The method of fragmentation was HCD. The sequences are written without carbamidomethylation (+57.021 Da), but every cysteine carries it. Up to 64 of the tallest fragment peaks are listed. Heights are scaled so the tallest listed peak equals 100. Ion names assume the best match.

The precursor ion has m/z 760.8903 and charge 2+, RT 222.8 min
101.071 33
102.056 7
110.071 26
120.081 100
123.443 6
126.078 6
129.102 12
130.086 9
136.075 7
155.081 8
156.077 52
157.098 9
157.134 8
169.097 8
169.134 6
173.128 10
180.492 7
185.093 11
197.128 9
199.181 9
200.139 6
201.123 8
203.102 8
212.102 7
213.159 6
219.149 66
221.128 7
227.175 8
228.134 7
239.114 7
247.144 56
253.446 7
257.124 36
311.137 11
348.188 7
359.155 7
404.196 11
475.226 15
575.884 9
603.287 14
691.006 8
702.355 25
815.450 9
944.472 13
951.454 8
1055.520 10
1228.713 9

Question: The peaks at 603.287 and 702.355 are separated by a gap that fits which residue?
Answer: The gap amounts to 99.068; the matching residue is valine (V) at residue mass 99.068.

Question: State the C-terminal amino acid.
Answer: It is histidine (H).

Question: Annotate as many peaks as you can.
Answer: 156.08 = y1, 257.12 = y2, 404.20 = y3, 475.23 = y4, 603.29 = y5, 702.36 = y6, 815.45 = y7, 944.47 = y8, 247.14 = b2, 348.19 = b3, 239.11 = y2-H2O, 1055.52 = y9-NH3, 219.15 = a2, 185.09 = int. TT-H2O, 200.14 = int. VQ-CO, 203.10 = int. TT, 213.16 = int. LV, 228.13 = int. VQ, 359.16 = int. TQE, 101.07 = immonium Q, 102.06 = immonium E, 110.07 = immonium H, 120.08 = immonium F

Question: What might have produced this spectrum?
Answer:
1. VFTTQELVQAFTH | 0.99

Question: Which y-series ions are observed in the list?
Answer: y1, y2, y3, y4, y5, y6, y7 and y8.

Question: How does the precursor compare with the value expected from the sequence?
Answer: Computed m/z 760.8908, giving -0.7 ppm error.

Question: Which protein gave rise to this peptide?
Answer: Activator of 90 kDa heat shock protein ATPase homolog 1 (AHSA1, O95433), residues 225 to 237.

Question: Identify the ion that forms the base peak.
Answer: m/z 120.081 is identified as immonium F, representing the immonium ion of phenylalanine.